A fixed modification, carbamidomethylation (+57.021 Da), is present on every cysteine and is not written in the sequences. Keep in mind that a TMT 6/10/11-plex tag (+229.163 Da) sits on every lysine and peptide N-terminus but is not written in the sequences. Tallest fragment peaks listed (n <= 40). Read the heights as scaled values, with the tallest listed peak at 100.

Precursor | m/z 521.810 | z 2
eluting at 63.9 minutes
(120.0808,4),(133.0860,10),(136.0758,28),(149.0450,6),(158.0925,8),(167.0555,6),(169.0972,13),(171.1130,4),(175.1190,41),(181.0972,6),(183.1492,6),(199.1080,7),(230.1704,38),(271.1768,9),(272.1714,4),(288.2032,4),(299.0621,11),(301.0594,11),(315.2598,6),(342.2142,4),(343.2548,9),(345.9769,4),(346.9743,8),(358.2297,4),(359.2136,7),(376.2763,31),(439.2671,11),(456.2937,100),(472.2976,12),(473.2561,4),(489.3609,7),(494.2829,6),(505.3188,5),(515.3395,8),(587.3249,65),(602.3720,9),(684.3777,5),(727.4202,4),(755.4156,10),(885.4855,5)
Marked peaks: {"175.12": "y1", "288.20": "y2", "456.29": "y4", "343.25": "b1", "472.30": "b2", "587.32": "b3", "684.38": "b4", "755.42": "b5", "158.09": "y1-NH3", "271.18": "y2-NH3", "342.21": "y3-NH3", "439.27": "y4-NH3", "315.26": "a1", "727.42": "a5", "169.10": "int. PA", "230.17": "whole tag"}
Best hit: LEDPAIR
Confidence: good, 95%
Modifications: only the fixed ones
Molecular formula: C43[13C]4H80N11[15N]O14
Monoisotopic mass: 1041.6021 Da
Cleavages seen: 6 of 6
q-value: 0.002

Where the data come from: Biological source: Mus musculus. Experimental condition: material: spinal cord, Triton X-100 insoluble fraction; extract: 0.5% Triton X-100 insoluble fraction. Proteolysis was carried out with trypsin. Mass spectrometer: Orbitrap Fusion Lumos.